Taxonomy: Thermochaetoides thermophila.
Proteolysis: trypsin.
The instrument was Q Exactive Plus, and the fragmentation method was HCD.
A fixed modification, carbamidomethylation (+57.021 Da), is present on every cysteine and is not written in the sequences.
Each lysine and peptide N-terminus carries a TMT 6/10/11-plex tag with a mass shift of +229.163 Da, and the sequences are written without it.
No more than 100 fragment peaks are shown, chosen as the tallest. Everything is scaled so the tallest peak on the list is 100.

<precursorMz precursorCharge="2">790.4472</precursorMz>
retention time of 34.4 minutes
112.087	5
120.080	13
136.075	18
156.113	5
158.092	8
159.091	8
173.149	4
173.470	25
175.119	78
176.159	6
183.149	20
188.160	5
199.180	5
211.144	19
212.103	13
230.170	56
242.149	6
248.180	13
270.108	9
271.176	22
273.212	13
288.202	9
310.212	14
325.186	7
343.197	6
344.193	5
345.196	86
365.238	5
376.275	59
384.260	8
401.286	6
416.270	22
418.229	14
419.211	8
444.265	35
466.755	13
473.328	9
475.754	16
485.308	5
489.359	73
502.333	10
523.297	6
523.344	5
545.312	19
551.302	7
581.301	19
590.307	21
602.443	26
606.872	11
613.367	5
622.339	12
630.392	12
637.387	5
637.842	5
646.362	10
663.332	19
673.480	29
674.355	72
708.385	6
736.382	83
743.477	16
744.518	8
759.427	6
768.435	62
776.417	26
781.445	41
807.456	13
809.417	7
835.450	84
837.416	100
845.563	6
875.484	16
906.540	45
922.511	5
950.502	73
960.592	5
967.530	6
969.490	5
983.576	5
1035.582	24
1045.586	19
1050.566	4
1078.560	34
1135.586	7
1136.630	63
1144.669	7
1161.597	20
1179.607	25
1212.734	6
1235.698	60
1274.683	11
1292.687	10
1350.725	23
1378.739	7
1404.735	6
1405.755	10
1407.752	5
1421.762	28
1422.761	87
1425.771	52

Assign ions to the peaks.
175.12 (y(1)+ +R); 288.20 (y(2)+ +L); 401.29 (y(3)+ +L); 502.33 (y(4)+ +T); 630.39 (y(5)+ +Q); 743.48 (y(6)+ +L); 906.54 (y(7)+ +Y); 1035.58 (y(8)+ +E); 1136.63 (y(9)+ +T); 1235.70 (y(10)+ +V); 345.20 (b(1)+ +D); 444.27 (b(2)+ +V); 545.31 (b(3)+ +T); 674.36 (b(4)+ +E); 837.42 (b(5)+ +Y); 950.50 (b(6)+ +L); 1078.56 (b(7)+ +Q); 1179.61 (b(8)+ +T); 1292.69 (b(9)+ +L); 158.09 (y(1)-NH3+); 271.18 (y(2)-NH3+); 384.26 (y(3)-NH3+); 485.31 (y(4)-NH3+); 613.37 (y(5)-NH3+); 1161.60 (b(8)-H2O+); 1274.68 (b(9)-H2O+); 416.27 (a(2)+); 646.36 (a(4)+); 809.42 (a(5)+); 922.51 (a(6)+); 1050.57 (a(7)+); 781.45 (parent-H2O++); 242.15 (internal LQ); 325.19 (internal LQT-H2O); 343.20 (internal LQT); 112.09 (R-NH3 immonium); 136.08 (Y immonium); 230.17 (tag ion)

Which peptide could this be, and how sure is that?
DVTEYLQTLLR (prob. 99%)

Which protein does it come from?
Centractin (CTHT_0062690, G0SE70, Chaetomium thermophilum), residues 187 to 197.

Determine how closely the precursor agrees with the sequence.
We calculate m/z 790.4483, so the error is -1.4 ppm.